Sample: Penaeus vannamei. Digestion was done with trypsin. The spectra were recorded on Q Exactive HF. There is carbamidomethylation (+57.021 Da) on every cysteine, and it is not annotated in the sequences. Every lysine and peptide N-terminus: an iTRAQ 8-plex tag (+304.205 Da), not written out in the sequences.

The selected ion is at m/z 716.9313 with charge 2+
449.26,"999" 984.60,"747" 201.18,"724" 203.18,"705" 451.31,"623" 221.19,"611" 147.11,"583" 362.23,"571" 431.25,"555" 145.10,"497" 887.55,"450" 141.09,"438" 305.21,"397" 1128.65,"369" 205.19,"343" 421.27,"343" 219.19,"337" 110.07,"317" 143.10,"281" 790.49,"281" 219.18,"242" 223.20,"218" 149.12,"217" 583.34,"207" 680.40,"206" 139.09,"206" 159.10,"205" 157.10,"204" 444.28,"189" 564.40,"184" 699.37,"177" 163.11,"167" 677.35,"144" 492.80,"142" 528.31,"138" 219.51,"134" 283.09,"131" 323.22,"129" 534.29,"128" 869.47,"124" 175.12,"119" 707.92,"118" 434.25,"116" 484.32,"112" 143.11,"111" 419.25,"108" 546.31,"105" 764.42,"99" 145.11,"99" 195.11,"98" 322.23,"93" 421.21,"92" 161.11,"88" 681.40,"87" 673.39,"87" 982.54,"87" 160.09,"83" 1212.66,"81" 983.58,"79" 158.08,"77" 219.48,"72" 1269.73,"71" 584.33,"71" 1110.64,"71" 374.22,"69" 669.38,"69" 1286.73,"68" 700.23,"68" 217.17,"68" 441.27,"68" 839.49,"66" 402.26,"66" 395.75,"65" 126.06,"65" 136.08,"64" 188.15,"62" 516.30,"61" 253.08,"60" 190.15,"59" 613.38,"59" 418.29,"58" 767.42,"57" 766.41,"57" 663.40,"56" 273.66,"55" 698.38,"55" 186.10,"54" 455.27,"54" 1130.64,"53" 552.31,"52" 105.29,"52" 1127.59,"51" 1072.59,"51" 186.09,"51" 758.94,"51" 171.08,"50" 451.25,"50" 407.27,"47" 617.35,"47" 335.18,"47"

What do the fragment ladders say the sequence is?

The 2+ precursor at m/z 716.9313 corresponds to a neutral mass of 1431.848 Da.

With water plus a proton (19.018) as the starting point, the y ladder from the C-terminus reads:
y1 451.31: +432.29 = K(+304.21)
y2 564.40: +113.09 = L/I
y4 790.49: +226.09 = tentatively E + P, order unknown
y5 887.55: +97.06 = P
y6 984.60: +97.05 = P
From the final y ion to the whole peptide (MH+): 448.26 = tentatively G + S, after taking off the terminal +304.21, order unknown

The b ions, taken from the N-terminus, build up from a proton (1.007):
b1 362.23: +361.22 = G with the terminal +304.21
b2 449.26: +87.03 = S
b3 546.31: +97.05 = P
b? 869.47: +323.16 = a gap of unknown composition
b? 982.54: +113.07 = L/I
The whole peptide (MH+ - H2O) lies 432.30 above the last b ion, matching K(+304.21)

That gives GSPP{226.09}LK; these steps do not settle the rest. Leu and Ile weigh the same, so both are written L.

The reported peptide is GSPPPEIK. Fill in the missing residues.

PE weighs 226.095, for the gap of 226.09.
Total: 1431.855 Da calculated, 1431.848 Da from the precursor.

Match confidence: almost certain, 98%
Explained peaks:
  449.26 b2
  984.60 y6
  451.31 y1
  362.23 b1
  431.25 b2-H2O
  887.55 y5
  305.21 tag ion
  421.27 a2
  790.49 y4
  444.28 y5^2+
  564.40 y2
  492.80 y6^2+
  528.31 b3-H2O
  869.47 b6
  707.92 prec-H2O^2+
  546.31 b3
  982.54 b7
  395.75 y4^2+